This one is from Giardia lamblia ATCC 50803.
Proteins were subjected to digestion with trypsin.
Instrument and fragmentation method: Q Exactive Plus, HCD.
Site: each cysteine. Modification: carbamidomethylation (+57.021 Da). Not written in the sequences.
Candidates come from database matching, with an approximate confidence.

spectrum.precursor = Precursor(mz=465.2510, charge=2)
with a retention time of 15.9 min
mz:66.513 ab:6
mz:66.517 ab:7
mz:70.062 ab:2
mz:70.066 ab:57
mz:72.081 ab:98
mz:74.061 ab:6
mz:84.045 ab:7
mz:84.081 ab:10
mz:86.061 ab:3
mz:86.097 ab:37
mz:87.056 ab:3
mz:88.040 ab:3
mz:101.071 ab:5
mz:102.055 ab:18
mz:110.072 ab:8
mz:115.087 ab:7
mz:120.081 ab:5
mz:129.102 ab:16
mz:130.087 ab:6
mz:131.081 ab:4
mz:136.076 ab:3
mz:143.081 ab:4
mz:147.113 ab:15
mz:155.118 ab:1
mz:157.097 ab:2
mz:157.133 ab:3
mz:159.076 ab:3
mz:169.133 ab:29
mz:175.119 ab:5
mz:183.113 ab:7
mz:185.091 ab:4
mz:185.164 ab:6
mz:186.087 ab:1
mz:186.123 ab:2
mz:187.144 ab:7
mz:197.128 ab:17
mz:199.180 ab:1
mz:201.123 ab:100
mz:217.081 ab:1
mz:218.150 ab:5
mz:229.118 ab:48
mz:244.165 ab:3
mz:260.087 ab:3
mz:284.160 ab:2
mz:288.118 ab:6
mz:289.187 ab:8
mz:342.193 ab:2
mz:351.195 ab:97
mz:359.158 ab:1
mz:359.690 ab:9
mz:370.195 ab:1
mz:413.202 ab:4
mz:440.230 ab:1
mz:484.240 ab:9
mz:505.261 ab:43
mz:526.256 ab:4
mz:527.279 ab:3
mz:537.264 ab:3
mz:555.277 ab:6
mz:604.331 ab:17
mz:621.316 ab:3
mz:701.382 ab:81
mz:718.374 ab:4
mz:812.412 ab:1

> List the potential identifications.
VEPVSEAAK, 0.99

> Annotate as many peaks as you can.
mz,ion
201.123,a2
72.081,immonium V
351.195,y7(2+)
701.382,y7
70.066,immonium P
229.118,b2
505.261,y5
169.133,internal-PV-CO
102.055,immonium E
604.331,y6
197.128,internal-PV
129.102,y1-H2O
147.113,y1
84.081,immonium K-NH3
484.240,internal-PVSEA
289.187,y3
115.087,internal-AA-CO
84.045,immonium E-H2O
555.277,internal-PVSEAA
130.087,y1-NH3
288.118,internal-SEA
218.150,y2
413.202,internal-EPVS
143.081,internal-AA
342.193,y7-H2O(2+)
284.160,internal-PVS
217.081,internal-SE
812.412,y8-H2O
359.158,internal-SEAA

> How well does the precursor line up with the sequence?
Calculated m/z: 465.2506; error: +1.0 ppm.

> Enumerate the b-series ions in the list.
b2.

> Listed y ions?
y1, y2, y3, y5, y6 and y7.